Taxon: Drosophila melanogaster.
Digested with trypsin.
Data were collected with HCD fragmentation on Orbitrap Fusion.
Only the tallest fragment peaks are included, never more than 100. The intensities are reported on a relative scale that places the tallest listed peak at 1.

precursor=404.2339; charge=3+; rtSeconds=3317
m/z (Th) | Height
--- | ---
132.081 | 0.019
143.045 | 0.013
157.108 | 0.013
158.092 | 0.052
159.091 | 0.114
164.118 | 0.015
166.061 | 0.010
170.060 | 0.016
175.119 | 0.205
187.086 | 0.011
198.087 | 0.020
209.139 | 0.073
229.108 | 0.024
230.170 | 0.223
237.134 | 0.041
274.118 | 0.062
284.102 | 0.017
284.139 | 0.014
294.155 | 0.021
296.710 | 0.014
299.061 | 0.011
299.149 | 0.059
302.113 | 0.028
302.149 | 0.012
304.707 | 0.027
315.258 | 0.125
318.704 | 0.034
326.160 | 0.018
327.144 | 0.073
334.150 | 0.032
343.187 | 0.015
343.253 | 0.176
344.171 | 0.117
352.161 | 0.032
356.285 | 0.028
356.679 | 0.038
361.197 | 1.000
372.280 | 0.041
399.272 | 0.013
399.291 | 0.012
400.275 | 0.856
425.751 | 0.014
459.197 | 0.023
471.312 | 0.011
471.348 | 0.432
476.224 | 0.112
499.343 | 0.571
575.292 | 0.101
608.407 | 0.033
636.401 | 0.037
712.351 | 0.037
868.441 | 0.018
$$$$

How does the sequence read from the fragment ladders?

The 3+ precursor ion, m/z 404.2339, has neutral mass 1209.680 Da.

We read the y series from the C-terminus, starting from water plus a proton (19.018):
y1 175.119: +156.101 = R
y2 361.197: +186.078 = W
y3 476.224: +115.027 = D
y4 575.292: +99.068 = V
y5 712.351: +137.059 = H
y? 868.441: +156.090 = a mass that would fit R, or G + V
Difference between MH+ and the last y ion: 342.25 = L/I with the terminal +229.16

b ions in order from the N-terminus, measured from a proton (1.007):
b1 343.253: +342.246 = L/I with the terminal +229.16
b2 400.275: +57.022 = G
b3 499.343: +99.068 = V
b4 636.401: +137.058 = H

Match: (tmt)-IGVHVDWR, calculated mass 1209.682 Da. The masses do not tell L from I, so that choice is not read from the ladders.

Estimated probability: 99%
Fragment matches: y1 at 175.119 | y2 at 361.197 | y3 at 476.224 | y4 at 575.292 | y5 at 712.351 | y5++ at 356.679 | y7 at 868.441 | b1 at 343.253 | b2 at 400.275 | b3 at 499.343 | b4 at 636.401 | b4++ at 318.704 | b6++ at 425.751 | y1-H2O at 157.108 | y1-NH3 at 158.092 | y2-H2O at 343.187 | y2-NH3 at 344.171 | y3-NH3 at 459.197 | a1 at 315.258 | a2 at 372.280 | a3 at 471.348 | a4 at 608.407 | int(VH-CO) at 209.139 | int(VH) at 237.134 | int(DW-CO) at 274.118 | int(GVH) at 294.155 | int(DW) at 302.113 | int(HVD) at 352.161 | immonium W at 159.091 | tag ion at 230.170